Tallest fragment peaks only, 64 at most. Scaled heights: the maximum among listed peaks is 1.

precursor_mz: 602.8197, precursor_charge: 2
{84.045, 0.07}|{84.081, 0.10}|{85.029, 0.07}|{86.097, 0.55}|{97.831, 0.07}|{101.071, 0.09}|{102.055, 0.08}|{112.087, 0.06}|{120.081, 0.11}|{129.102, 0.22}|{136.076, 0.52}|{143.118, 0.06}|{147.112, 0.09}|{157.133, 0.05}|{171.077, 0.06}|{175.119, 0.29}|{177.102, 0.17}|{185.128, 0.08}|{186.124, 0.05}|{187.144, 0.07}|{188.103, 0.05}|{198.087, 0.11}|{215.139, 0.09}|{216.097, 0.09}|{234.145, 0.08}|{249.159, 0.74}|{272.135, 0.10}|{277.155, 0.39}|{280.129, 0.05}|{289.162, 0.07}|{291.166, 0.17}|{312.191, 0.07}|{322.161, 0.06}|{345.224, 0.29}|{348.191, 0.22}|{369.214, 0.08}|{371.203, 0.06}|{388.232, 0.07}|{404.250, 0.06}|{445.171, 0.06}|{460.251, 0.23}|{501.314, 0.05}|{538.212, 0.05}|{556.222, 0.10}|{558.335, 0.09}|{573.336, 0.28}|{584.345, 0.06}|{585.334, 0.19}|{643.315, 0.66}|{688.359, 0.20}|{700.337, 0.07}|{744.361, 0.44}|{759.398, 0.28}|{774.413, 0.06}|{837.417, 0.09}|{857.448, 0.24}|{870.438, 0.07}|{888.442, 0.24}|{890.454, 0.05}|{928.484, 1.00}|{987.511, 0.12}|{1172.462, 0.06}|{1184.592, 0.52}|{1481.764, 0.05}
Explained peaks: 175.119 -> y1+ +R | 289.162 -> y2+ +N | 643.315 -> y5+ +PE(cam)A | 322.161 -> y5++ | 744.361 -> y6+ +T | 857.448 -> y7+ +L | 928.484 -> y8+ +A | 277.155 -> b2+ +YI | 348.191 -> b3+ +A | 272.135 -> y2-NH3+ | 249.159 -> a2+ | 157.133 -> internal IA-CO | 185.128 -> internal IA | 187.144 -> internal LT-CO | 215.139 -> internal LT | 312.191 -> internal LTP | 86.097 -> imm(L/I) | 112.087 -> imm(R-NH3) | 136.076 -> imm(Y)
Best hit: YIALTPE(cam)ANR
How sure: favoured, 70%
Observed mass: 1203.625 Da

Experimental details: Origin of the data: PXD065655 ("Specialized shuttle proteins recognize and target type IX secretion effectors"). Material from Flavobacterium johnsoniae was analysed. The sample: strain: CJ1827 (streptomycin-resistant derivative of ATCC 17061); material: cell lysate; medium: Casitone Yeast Extract (CYE); extract: anti-GFP co-immunoprecipitation after DSSO cross-linking. Proteolytic enzyme: trypsin. The instrument was Q Exactive Plus. Note that fragments of known charge are reported as if singly charged.